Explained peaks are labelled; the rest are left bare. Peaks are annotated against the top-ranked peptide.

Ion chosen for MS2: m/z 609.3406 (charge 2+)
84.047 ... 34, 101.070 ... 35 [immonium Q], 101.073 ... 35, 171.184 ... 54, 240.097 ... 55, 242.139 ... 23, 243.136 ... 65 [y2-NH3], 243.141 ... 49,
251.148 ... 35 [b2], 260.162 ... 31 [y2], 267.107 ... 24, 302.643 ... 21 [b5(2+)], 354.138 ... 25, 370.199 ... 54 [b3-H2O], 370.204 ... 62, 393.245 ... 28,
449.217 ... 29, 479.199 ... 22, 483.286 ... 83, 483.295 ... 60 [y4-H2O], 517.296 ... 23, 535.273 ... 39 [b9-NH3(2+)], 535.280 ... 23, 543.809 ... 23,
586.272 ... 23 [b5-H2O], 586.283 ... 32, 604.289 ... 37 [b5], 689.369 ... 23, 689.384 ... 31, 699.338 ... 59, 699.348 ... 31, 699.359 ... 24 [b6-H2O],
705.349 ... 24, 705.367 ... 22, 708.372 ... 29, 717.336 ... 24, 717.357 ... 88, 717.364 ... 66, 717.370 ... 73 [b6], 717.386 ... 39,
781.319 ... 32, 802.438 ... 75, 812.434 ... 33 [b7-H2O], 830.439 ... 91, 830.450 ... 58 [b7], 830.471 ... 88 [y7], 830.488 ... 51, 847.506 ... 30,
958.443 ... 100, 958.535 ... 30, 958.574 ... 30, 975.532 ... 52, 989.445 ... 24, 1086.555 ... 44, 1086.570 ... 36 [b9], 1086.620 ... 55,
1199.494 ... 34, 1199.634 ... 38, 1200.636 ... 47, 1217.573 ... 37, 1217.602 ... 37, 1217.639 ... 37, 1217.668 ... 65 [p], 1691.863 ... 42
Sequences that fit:
#1 HLHESLLQQL (0.99)
Modifications: none | Formula: C54H88N16O16 | Monoisotopic mass: 1216.6564 Da | Precursor error: +8.4 ppm | Share of listed intensity explained: 29% | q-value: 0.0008 | Organism: Homo sapiens | Measured neutral mass: 1216.667 Da | Residues the ladder does not order: H1-L2, E4-S5

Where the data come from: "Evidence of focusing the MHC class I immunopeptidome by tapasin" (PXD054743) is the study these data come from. Origin (species): Homo sapiens. Sample details: strain: LCL 721.220; material: B-lymphoblast cell line; genotype: HLA-B*44:05 with tapasin; extract: MHC class I immunoaffinity purified peptides, acid eluted; fraction: 4. Protease digestion: not performed. Instrument = TripleTOF 5600.